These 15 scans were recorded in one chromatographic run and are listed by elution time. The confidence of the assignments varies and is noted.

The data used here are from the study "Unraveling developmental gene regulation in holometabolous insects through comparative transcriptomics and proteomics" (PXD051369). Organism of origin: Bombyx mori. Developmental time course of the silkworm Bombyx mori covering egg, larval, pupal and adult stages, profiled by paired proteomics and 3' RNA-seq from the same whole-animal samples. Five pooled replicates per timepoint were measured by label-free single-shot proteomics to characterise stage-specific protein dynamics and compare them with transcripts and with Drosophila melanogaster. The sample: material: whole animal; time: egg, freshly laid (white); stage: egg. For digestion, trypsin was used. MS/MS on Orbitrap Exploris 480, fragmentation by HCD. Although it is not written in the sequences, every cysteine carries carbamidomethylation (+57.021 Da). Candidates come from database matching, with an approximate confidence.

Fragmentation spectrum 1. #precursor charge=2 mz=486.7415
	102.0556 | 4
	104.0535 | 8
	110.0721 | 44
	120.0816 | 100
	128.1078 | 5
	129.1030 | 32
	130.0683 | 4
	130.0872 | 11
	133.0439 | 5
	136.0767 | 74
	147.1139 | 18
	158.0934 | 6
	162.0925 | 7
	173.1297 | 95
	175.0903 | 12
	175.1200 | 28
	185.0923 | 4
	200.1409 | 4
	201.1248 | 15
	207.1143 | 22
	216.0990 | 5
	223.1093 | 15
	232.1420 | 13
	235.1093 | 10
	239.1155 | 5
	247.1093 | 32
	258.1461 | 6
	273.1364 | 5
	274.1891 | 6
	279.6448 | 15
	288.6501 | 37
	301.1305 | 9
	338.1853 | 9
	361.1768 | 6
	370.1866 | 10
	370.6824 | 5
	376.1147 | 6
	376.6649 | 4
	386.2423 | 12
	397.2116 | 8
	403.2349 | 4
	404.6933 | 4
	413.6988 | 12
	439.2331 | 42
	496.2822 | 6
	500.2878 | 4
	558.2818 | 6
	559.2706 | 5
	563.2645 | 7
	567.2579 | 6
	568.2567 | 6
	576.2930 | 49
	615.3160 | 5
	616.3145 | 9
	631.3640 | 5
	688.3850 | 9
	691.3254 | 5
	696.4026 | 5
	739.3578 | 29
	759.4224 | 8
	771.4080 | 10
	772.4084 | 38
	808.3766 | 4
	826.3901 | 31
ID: M[+15.9949]ETVVSYK
Match probability: 0.90
Peak annotations: 136.0767 -> imm. Y, 129.1030 -> y_1-H2O, 147.1139 -> y_1, 130.0872 -> y_1-NH3, 104.0535 -> imm. M, 397.2116 -> y_3, 496.2822 -> y_4, 696.4026 -> y_6, 102.0556 -> imm. E

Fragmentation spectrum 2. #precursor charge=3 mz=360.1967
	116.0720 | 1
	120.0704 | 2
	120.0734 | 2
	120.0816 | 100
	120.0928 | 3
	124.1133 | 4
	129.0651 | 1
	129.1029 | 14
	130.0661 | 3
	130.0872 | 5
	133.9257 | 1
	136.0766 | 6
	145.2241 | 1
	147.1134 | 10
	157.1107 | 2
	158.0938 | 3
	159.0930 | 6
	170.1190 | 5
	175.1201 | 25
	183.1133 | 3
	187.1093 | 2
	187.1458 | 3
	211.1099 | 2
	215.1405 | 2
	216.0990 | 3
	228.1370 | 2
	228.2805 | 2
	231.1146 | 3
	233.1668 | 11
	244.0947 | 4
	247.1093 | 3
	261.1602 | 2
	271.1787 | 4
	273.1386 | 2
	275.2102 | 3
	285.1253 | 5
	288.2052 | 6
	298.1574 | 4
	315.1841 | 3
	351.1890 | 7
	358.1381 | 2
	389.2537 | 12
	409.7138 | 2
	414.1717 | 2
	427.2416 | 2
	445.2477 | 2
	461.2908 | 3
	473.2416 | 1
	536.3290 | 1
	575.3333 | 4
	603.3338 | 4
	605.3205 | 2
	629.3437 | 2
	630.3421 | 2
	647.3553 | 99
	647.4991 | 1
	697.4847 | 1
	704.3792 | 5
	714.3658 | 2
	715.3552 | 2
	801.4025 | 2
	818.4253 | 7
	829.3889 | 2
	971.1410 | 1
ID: FLNENWKK
Match probability: 0.99
Peak annotations: 120.0816 -> imm. F, 129.1029 -> y_1-H2O, 233.1668 -> a_2, 147.1134 -> y_1, 818.4253 -> y_6, 159.0930 -> imm. W, 130.0872 -> y_1-NH3, 704.3792 -> y_5, 575.3333 -> y_4, 275.2102 -> y_2, 461.2908 -> y_3, 801.4025 -> y_6-NH3, 358.1381 -> NEN internal, 261.1602 -> b_2, 409.7138 -> y_6(2+)

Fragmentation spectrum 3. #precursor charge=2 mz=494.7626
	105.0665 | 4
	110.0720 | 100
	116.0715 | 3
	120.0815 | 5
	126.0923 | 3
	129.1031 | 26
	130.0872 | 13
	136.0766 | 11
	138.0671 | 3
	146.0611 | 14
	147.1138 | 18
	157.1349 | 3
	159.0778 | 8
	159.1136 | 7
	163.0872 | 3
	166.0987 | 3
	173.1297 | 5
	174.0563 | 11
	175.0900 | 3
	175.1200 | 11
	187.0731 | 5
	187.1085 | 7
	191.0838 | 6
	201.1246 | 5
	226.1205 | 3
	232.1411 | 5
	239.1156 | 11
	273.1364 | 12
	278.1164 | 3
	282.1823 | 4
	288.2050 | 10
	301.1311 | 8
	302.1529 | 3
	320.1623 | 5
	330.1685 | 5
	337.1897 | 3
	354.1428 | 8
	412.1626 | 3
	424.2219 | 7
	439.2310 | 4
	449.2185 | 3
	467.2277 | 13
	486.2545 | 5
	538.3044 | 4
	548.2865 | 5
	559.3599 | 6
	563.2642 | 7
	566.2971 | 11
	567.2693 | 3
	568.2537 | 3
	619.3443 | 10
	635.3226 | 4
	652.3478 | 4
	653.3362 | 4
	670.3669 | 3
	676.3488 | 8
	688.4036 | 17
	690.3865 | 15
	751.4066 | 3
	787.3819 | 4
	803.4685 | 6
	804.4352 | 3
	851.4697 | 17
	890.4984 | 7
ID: HYEALSLR
Match probability: 0.90
Peak annotations: 110.0720 -> imm. H, 851.4697 -> y_7, 688.4036 -> y_6, 273.1364 -> a_2, 136.0766 -> imm. Y, 175.1200 -> y_1, 288.2050 -> y_2, 301.1311 -> b_2, 559.3599 -> y_5, 486.2545 -> parent-NH3(2+), 412.1626 -> b_3-H2O
Likely also present: VSLASSNLAK/2 at m/z 495.29, with 147.1138 -> y_1, 187.1085 -> b_2, 619.3443 -> y_6, 690.3865 -> y_7, 803.4685 -> y_8, 890.4984 -> y_9

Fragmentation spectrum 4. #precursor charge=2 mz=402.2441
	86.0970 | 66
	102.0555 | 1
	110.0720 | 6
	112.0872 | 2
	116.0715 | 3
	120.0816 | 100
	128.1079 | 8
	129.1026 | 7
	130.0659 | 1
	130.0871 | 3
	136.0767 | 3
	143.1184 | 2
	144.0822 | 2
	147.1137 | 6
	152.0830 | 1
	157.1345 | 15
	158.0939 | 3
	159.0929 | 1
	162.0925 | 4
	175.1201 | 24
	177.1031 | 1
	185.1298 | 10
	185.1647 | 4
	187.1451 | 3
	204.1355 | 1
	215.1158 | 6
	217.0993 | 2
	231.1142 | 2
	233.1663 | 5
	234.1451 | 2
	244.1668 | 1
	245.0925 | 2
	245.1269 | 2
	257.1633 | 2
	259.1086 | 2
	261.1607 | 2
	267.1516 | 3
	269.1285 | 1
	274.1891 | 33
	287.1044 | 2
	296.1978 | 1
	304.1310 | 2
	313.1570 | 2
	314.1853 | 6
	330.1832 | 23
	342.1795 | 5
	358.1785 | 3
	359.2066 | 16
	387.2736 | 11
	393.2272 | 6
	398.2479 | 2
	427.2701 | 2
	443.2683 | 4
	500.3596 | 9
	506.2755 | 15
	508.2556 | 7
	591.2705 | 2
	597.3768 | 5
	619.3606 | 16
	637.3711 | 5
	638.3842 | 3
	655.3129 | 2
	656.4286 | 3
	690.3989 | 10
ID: LAIFPSR
Match probability: 0.99
Peak annotations: 120.0816 -> imm. F, 86.0970 -> imm. L/I, 175.1201 -> y_1, 619.3606 -> y_5, 359.2066 -> y_3, 157.1345 -> a_2, 506.2755 -> y_4, 185.1298 -> b_2, 690.3989 -> y_6, 233.1663 -> IF-CO internal, 342.1795 -> y_3-NH3, 158.0939 -> y_1-NH3, 261.1607 -> IF internal, 427.2701 -> b_4-H2O, 112.0872 -> imm. R-NH3, 245.1269 -> y_2-NH3

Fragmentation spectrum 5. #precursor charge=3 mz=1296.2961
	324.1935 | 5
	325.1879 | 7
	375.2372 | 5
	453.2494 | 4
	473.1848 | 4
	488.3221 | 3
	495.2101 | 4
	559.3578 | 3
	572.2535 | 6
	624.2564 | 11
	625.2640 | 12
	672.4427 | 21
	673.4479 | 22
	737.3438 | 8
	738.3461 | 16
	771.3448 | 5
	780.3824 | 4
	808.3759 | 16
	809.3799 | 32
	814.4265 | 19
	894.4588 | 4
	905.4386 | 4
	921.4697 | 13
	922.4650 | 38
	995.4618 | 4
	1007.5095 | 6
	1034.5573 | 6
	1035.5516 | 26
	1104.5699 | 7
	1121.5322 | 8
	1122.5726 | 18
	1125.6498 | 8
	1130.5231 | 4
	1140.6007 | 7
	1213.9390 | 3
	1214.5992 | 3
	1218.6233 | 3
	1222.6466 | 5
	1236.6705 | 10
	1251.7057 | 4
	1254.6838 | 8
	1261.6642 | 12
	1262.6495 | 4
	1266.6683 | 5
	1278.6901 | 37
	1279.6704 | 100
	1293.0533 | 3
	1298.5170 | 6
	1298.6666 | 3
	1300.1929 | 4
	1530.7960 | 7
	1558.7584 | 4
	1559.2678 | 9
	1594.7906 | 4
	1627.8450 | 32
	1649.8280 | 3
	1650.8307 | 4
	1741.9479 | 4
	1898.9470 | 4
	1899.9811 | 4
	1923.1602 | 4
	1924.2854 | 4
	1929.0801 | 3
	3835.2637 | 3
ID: SCPQVQAPEHSHHQLHDASLPPACEQVFGGISPLR
Match probability: 0.60
Also possible: something unlisted [0.40]
Peak annotations: 1627.8450 -> y_15, 814.4265 -> y_15(2+), 1559.2678 -> y_28(2+)+i, 1121.5322 -> b_20-H2O(2+), 1530.7960 -> y_14, 1007.5095 -> y_19(2+), 572.2535 -> b_5, 771.3448 -> b_7, 473.1848 -> b_4, 1558.7584 -> y_28(2+), 1130.5231 -> b_20(2+), 1898.9470 -> y_18, 1213.9390 -> y_33(3+)

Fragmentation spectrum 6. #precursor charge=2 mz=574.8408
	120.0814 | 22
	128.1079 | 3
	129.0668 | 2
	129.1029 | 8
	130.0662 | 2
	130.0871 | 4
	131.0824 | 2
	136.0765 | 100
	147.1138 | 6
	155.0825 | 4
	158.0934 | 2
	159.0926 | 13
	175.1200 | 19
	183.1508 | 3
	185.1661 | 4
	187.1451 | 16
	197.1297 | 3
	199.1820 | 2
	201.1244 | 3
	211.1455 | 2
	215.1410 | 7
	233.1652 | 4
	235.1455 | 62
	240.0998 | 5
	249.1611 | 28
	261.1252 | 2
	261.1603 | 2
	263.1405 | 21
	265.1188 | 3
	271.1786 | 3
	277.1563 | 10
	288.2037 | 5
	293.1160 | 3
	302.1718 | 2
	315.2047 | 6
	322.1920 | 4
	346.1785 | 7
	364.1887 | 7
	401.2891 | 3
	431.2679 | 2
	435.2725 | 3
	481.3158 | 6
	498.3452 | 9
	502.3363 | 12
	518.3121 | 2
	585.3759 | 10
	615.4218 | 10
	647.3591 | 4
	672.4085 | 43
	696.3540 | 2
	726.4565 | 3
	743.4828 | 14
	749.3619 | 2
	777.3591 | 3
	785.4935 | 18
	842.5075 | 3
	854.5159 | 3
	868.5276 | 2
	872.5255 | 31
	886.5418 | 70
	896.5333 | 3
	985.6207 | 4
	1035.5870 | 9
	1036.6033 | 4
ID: YVTLSSPLLR
Match probability: 0.99
Peak annotations: 136.0765 -> imm. Y, 886.5418 -> y_8, 235.1455 -> a_2, 672.4085 -> y_6, 263.1405 -> b_2, 175.1200 -> y_1, 785.4935 -> y_7, 187.1451 -> TL-CO internal, 585.3759 -> y_5, 498.3452 -> y_4, 346.1785 -> b_3-H2O, 364.1887 -> b_3, 215.1410 -> TL internal, 481.3158 -> y_4-NH3, 288.2037 -> y_2, 201.1244 -> VT internal, 401.2891 -> y_3, 197.1297 -> TL-H2O internal, 271.1786 -> y_2-NH3, 183.1508 -> PL-CO internal, 868.5276 -> y_8-H2O, 158.0934 -> y_1-NH3, 211.1455 -> PL internal, 302.1718 -> TLS internal

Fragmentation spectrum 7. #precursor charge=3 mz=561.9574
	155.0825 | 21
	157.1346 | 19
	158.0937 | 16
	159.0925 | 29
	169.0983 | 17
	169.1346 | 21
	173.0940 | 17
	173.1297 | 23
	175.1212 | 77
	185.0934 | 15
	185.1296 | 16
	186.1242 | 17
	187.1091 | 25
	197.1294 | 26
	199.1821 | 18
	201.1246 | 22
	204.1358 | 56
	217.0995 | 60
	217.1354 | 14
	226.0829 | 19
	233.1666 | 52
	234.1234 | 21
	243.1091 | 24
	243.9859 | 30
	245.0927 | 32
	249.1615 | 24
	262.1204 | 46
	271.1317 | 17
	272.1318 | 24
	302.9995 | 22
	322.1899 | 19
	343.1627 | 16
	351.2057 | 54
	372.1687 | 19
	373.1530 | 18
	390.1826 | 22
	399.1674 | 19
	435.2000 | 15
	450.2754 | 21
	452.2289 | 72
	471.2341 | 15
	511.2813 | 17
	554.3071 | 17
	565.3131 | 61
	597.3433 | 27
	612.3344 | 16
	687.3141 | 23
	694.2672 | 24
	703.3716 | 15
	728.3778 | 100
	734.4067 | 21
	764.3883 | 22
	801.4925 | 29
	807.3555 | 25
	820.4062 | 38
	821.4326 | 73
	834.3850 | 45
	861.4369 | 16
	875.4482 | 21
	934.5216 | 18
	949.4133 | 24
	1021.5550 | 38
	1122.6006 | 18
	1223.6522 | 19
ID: FNQATTSISHFVFGK
Match probability: 0.99
Peak annotations: 821.4326 -> y_7, 204.1358 -> y_2, 351.2057 -> y_3, 262.1204 -> b_2, 1021.5550 -> y_9, 245.0927 -> b_2-NH3, 597.3433 -> y_5, 187.1091 -> y_2-NH3, 390.1826 -> b_3, 450.2754 -> y_4, 234.1234 -> a_2, 734.4067 -> y_6, 1223.6522 -> y_11, 372.1687 -> b_3-H2O, 1122.6006 -> y_10, 934.5216 -> y_8, 373.1530 -> b_3-NH3, 511.2813 -> y_9(2+), 186.1242 -> y_2-H2O, 612.3344 -> y_11(2+), 703.3716 -> y_13-NH3(2+)

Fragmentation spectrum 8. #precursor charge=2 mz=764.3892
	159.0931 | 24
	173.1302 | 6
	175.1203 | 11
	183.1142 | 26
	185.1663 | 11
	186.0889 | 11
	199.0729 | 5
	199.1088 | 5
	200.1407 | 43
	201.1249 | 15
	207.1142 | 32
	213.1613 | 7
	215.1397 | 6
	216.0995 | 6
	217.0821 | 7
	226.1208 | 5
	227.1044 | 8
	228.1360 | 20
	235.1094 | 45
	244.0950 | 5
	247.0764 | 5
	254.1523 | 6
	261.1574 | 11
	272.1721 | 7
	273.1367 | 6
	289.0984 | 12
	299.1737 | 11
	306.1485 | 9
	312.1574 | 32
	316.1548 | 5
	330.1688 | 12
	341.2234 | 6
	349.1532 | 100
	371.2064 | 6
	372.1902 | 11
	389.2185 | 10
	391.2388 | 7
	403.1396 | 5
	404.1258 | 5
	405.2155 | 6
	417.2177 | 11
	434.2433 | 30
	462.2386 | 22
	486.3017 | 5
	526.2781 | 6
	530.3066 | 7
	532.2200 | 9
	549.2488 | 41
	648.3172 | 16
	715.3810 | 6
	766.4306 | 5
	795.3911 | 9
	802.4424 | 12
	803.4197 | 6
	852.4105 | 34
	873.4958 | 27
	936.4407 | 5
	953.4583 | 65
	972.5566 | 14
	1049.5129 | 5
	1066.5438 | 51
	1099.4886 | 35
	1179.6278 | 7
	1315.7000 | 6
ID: YANIITGFVCQNK
Match probability: 0.99
Peak annotations: 349.1532 -> b_3, 953.4583 -> y_8, 1066.5438 -> y_9, 235.1094 -> b_2, 200.1407 -> NI-CO internal, 549.2488 -> y_4, 852.4105 -> y_7, 207.1142 -> a_2, 434.2433 -> a_4, 462.2386 -> b_4, 228.1360 -> NI internal, 648.3172 -> y_5, 289.0984 -> CQ internal, 186.0889 -> AN internal, 299.1737 -> ANI internal, 261.1574 -> y_2, 372.1902 -> y_3-NH3, 389.2185 -> y_3, 532.2200 -> y_4-NH3, 795.3911 -> y_6, 306.1485 -> TGF internal, 1179.6278 -> y_10, 715.3810 -> b_7-H2O, 371.2064 -> y_3-H2O, 215.1397 -> IT internal, 405.2155 -> TGFV internal, 341.2234 -> NII internal, 403.1396 -> CQN internal, 1049.5129 -> y_9-NH3

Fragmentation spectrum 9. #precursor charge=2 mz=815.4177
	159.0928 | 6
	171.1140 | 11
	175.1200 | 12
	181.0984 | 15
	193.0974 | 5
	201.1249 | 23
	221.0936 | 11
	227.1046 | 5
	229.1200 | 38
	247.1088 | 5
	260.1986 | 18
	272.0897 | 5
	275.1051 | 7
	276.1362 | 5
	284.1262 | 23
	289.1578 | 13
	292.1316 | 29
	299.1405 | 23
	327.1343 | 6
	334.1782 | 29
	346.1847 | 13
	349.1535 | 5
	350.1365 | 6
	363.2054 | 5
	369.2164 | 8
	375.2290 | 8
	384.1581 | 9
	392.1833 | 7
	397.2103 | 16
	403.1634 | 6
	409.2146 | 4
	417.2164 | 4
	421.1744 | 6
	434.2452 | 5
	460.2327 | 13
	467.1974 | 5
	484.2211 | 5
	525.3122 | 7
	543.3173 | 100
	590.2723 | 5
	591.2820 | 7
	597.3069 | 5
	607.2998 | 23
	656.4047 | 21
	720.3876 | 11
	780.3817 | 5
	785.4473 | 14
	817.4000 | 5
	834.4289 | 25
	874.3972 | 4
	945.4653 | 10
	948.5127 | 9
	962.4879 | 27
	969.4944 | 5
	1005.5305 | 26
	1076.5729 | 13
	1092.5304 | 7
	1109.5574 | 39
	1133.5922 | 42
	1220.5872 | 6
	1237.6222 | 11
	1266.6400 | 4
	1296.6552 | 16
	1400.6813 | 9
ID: GLYYGAGYELPADLK
Match probability: 0.99
Peak annotations: 543.3173 -> y_5, 1133.5922 -> y_11, 334.1782 -> b_3, 292.1316 -> YGA internal, 1005.5305 -> y_9, 284.1262 -> PAD internal, 656.4047 -> y_6, 260.1986 -> y_2, 397.2103 -> LPAD internal, 1296.6552 -> y_12, 785.4473 -> y_7, 1076.5729 -> y_10, 171.1140 -> b_2, 948.5127 -> y_8, 384.1581 -> YYG internal, 375.2290 -> y_3, 525.3122 -> y_5-H2O, 350.1365 -> GYE internal, 421.1744 -> AGYE internal, 349.1535 -> YGAG internal

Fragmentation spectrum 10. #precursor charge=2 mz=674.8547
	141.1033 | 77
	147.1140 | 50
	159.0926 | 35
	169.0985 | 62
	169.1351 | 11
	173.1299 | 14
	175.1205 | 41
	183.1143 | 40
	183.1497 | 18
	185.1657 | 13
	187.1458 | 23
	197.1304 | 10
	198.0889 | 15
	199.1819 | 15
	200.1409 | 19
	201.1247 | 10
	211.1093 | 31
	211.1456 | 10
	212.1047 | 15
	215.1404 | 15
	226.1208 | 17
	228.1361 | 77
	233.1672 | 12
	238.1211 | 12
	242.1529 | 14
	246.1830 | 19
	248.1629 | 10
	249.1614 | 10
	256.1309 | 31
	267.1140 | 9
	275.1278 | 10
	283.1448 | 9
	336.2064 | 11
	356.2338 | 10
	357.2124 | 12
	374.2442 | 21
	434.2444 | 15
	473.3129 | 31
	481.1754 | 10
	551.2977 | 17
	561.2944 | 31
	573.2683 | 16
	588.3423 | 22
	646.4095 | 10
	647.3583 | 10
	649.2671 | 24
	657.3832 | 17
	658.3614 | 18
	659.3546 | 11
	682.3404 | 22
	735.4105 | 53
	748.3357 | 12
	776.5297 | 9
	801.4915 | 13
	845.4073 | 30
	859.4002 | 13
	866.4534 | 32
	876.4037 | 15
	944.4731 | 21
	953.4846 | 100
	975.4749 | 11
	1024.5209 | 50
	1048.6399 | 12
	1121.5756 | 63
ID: INPASMFDVQVK
Match probability: 0.99
Peak annotations: 953.4846 -> y_8, 228.1361 -> b_2, 141.1033 -> PA-CO internal, 1121.5756 -> y_10, 169.0985 -> PA internal, 735.4105 -> y_6, 1024.5209 -> y_9, 147.1140 -> y_1, 866.4534 -> y_7, 561.2944 -> y_10(2+), 473.3129 -> y_4, 211.1093 -> b_2-NH3, 256.1309 -> PAS internal, 649.2671 -> PASMFD internal, 588.3423 -> y_5, 374.2442 -> y_3, 246.1830 -> y_2, 200.1409 -> a_2, 876.4037 -> b_8, 212.1047 -> NP internal, 238.1211 -> PAS-H2O internal, 357.2124 -> y_3-NH3, 975.4749 -> b_9, 356.2338 -> y_3-H2O, 283.1448 -> NPA internal

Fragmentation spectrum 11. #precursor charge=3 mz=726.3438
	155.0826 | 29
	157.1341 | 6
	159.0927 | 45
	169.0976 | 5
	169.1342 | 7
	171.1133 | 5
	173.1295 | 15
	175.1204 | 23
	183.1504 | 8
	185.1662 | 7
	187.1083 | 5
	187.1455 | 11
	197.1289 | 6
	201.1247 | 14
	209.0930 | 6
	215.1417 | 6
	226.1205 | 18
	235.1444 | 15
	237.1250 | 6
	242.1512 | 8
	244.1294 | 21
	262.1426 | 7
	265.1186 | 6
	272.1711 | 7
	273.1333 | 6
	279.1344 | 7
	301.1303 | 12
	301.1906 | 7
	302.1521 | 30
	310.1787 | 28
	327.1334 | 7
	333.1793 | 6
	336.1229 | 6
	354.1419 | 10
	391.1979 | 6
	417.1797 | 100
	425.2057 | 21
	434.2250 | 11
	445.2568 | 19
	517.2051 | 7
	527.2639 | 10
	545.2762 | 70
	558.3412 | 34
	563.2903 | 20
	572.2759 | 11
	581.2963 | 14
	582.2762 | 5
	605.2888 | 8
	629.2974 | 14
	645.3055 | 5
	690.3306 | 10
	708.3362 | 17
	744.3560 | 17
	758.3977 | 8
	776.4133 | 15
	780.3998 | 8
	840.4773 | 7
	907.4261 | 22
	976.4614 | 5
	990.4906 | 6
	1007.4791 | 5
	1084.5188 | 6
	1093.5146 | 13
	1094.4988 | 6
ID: DTHYKPDNLWYYFTADK
Match probability: 0.99
Peak annotations: 159.0927 -> imm. W, 907.4261 -> y_7, 244.1294 -> y_2-H2O, 563.2903 -> y_5-H2O, 708.3362 -> b_11-H2O(2+), 744.3560 -> y_6, 581.2963 -> y_5, 1093.5146 -> y_8, 434.2250 -> y_4, 354.1419 -> b_3, 327.1334 -> PDN internal, 517.2051 -> b_4, 262.1426 -> y_2, 1084.5188 -> b_9, 333.1793 -> y_3, 645.3055 -> b_5

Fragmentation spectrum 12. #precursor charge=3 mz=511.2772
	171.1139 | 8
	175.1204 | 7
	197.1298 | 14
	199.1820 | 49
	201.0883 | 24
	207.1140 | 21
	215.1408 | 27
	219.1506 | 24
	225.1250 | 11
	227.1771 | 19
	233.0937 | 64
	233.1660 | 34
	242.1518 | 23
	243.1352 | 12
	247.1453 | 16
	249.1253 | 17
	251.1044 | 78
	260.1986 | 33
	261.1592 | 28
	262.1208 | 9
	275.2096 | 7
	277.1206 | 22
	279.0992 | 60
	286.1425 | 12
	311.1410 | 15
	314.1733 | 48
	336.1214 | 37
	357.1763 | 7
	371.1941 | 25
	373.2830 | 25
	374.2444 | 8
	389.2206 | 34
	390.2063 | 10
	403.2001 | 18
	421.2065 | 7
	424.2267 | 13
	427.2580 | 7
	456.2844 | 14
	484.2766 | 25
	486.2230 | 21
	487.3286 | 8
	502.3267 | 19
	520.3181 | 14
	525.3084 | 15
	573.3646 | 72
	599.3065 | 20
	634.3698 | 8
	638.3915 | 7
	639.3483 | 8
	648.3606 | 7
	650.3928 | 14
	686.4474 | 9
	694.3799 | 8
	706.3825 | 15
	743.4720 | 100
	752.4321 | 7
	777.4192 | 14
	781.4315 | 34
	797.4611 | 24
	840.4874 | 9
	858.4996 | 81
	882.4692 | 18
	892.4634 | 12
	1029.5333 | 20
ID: IFEIFDEISYKK
Match probability: 0.90
Peak annotations: 233.1660 -> a_2, 261.1592 -> b_2, 1029.5333 -> y_8, 882.4692 -> y_7, 525.3084 -> y_4, 390.2063 -> b_3, 638.3915 -> y_5, 275.2096 -> y_2

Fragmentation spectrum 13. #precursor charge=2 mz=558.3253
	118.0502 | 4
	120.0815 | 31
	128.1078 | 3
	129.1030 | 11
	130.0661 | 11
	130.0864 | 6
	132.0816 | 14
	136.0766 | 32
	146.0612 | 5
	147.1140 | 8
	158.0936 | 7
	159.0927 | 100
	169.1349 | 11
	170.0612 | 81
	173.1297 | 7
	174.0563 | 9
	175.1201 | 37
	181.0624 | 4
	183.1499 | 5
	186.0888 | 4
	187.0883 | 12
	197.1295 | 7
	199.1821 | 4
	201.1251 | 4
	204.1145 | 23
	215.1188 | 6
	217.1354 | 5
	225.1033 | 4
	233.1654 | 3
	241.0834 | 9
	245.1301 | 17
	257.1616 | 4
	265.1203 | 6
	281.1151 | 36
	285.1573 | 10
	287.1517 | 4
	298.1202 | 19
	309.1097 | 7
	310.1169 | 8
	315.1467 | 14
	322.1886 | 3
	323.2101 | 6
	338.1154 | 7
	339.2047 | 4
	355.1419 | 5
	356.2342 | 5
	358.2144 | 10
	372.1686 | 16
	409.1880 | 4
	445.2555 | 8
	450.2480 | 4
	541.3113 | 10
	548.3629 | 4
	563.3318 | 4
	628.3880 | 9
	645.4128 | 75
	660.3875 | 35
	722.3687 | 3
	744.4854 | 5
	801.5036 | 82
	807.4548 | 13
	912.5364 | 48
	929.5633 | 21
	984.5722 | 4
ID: WQGVPFILR
Match probability: 0.99
Peak annotations: 159.0927 -> imm. W, 801.5036 -> y_7, 645.4128 -> y_5, 912.5364 -> y_8-NH3, 175.1201 -> y_1, 120.0815 -> imm. F, 929.5633 -> y_8, 298.1202 -> b_2-NH3, 245.1301 -> PF internal, 372.1686 -> b_3, 315.1467 -> b_2, 169.1349 -> VP-CO internal, 358.2144 -> PFI internal, 285.1573 -> QGV internal, 628.3880 -> y_5-NH3, 158.0936 -> y_1-NH3, 197.1295 -> VP internal, 323.2101 -> y_5(2+), 355.1419 -> b_3-NH3, 217.1354 -> PF-CO internal, 744.4854 -> y_6, 548.3629 -> y_4, 186.0888 -> QG internal, 287.1517 -> a_2

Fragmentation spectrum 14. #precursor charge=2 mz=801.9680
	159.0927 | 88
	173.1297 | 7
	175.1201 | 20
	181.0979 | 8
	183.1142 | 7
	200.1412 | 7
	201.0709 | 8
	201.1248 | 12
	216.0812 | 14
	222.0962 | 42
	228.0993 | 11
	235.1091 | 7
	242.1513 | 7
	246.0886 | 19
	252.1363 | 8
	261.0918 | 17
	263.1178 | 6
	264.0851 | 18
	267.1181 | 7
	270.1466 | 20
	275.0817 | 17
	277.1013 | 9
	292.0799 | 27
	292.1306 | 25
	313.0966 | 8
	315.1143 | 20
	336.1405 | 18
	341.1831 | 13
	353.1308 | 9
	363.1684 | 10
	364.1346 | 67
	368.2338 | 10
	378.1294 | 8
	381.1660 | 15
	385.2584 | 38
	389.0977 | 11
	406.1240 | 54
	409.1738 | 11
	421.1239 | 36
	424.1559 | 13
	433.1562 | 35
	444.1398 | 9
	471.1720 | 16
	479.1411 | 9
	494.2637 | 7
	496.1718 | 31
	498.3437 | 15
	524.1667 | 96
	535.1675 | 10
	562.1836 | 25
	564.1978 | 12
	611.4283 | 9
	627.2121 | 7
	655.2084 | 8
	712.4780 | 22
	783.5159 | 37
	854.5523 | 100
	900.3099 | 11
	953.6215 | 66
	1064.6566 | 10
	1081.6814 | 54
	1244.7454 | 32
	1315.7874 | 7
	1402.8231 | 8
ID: ISSAYQVAATLLPIR
Match probability: 0.99
Peak annotations: 854.5523 -> y_8, 953.6215 -> y_9, 1081.6814 -> y_10, 385.2584 -> y_3, 783.5159 -> y_7, 1244.7454 -> y_11, 712.4780 -> y_6, 270.1466 -> b_3-H2O, 175.1201 -> y_1, 498.3437 -> y_4, 341.1831 -> b_4-H2O, 201.1248 -> b_2, 409.1738 -> SSAY internal, 1064.6566 -> y_10-NH3, 363.1684 -> AYQ internal, 368.2338 -> y_3-NH3, 611.4283 -> y_5, 1402.8231 -> y_13, 183.1142 -> b_2-H2O, 173.1297 -> a_2, 1315.7874 -> y_12, 242.1513 -> VAA internal

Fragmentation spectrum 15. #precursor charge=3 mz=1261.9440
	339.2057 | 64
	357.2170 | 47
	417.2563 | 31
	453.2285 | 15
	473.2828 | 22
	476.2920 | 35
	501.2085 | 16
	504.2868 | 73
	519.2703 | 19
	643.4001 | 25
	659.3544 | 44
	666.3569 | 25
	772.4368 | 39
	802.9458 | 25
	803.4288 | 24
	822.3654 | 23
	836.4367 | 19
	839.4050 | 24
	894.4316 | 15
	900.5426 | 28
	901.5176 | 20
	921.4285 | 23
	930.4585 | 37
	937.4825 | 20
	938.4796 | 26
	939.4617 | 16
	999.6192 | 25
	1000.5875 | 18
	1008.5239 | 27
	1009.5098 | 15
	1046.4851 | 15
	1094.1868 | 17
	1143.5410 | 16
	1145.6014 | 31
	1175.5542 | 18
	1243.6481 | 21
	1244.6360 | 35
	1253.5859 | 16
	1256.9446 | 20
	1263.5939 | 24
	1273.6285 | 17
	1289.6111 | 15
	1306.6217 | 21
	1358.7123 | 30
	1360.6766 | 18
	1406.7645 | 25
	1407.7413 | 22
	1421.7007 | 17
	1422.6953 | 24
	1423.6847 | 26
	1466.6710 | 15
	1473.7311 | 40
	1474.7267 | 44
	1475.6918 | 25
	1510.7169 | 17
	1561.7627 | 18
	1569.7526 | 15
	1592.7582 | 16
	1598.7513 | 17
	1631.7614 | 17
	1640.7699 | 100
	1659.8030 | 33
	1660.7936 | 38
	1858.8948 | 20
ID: QTNVQMHVPVEVGDYTDFYSSLQHATNVGIMFR
Match probability: 0.90
Peak annotations: 1474.7267 -> y_13+i, 1473.7311 -> y_13, 1145.6014 -> y_10, 1008.5239 -> y_9, 1423.6847 -> y_25(2+), 1263.5939 -> b_11, 822.3654 -> b_7-NH3, 921.4285 -> b_8-NH3, 937.4825 -> y_8, 836.4367 -> y_7, 1598.7513 -> y_28-NH3(2+), 1273.6285 -> y_11, 453.2285 -> y_3